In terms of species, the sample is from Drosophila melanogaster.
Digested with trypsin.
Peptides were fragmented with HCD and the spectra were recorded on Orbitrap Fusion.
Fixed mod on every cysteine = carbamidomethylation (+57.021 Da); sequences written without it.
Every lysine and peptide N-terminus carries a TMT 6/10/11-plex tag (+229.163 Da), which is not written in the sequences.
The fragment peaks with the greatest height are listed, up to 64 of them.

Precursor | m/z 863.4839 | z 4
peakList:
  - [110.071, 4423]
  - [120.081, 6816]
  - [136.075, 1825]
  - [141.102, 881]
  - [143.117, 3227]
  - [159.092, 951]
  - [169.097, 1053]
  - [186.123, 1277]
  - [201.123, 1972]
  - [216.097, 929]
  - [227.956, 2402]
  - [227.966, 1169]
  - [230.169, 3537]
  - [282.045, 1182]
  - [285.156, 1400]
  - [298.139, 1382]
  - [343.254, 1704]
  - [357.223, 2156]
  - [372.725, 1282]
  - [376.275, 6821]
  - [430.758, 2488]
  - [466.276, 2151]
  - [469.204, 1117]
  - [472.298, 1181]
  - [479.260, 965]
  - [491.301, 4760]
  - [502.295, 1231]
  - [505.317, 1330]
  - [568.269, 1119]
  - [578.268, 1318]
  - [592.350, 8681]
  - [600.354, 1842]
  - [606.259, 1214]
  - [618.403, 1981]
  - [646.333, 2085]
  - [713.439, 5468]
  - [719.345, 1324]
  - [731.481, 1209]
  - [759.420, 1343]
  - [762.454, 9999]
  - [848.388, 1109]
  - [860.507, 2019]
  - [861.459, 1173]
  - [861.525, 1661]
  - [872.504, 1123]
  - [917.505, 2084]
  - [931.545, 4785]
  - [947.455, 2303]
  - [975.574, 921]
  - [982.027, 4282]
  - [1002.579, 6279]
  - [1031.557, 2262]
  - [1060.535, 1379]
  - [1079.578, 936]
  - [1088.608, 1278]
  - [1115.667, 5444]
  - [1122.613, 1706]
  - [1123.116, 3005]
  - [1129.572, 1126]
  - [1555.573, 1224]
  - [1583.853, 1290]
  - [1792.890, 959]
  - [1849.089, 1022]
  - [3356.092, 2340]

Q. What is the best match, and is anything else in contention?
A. LEQLFAALPQNEHLEVLSLTNVGLTDK [0.99]

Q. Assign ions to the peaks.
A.
* 110.071 = H immonium
* 120.081 = F immonium
* 201.123 = LS internal
* 216.097 = TN internal
* 230.169 = intact tag
* 343.254 = b1
* 372.725 = y5-H2O++
* 376.275 = y1
* 469.204 = PQNE internal
* 472.298 = b2
* 479.260 = HLEV internal
* 491.301 = y2
* 592.350 = y3
* 600.354 = b3
* 606.259 = PQNEH internal
* 713.439 = b4
* 719.345 = PQNEHL internal
* 762.454 = y5
* 860.507 = b5
* 861.525 = y6
* 917.505 = b14++
* 931.545 = b6
* 975.574 = y7
* 982.027 = b15++
* 1002.579 = b7
* 1031.557 = b16++
* 1115.667 = b8
* 1122.613 = b18-H2O++
* 1123.116 = b18-H2O++ isotope
* 1583.853 = b12

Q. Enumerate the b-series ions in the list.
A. b1, b2, b3, b4, b5, b6, b7, b8, b12, b14, b15 and b16.